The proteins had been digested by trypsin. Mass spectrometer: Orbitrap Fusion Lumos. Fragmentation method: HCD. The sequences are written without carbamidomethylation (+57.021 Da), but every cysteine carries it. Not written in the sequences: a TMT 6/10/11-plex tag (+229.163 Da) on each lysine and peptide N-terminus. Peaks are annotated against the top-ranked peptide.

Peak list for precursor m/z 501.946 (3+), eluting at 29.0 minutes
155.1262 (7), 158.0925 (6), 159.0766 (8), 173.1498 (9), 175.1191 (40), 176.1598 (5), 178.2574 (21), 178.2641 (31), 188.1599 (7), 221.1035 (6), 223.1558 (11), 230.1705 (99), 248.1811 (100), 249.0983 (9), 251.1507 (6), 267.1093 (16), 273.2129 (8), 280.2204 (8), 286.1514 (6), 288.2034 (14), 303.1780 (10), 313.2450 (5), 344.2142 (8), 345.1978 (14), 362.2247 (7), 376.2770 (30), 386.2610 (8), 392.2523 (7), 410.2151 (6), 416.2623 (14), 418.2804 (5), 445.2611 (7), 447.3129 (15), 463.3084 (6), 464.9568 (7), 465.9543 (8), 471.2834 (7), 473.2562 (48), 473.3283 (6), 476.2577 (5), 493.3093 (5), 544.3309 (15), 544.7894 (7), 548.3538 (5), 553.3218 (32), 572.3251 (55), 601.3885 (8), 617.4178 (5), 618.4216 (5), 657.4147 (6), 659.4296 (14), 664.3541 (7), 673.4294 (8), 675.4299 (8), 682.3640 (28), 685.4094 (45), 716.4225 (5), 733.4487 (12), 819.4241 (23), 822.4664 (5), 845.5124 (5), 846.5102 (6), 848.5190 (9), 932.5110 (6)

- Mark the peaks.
  175.12 is y1 | 303.18 is y2 | 416.26 is y3 | 553.32 is y4 | 682.36 is y5 | 819.42 is y6 | 410.22 is y6++ | 932.51 is y7 | 345.20 is b1 | 473.26 is b2 | 572.33 is b3 | 685.41 is b4 | 822.47 is b5 | 476.26 is b6++ | 544.79 is b7++ | 158.09 is y1-NH3 | 286.15 is y2-NH3 | 664.35 is y5-H2O | 445.26 is a2 | 544.33 is a3 | 657.41 is a4 | 230.17 is intact tag

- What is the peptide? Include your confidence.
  {"DQVLHEHIQR": "99%"}

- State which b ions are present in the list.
  b1, b2, b3, b4, b5, b6 and b7.

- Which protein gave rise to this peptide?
  GTPase-activating protein and VPS9 domain-containing protein 1 (Gapvd1, A0A8C2QG51), residues 1348 to 1357 (not unique: other genes encoding it, 1).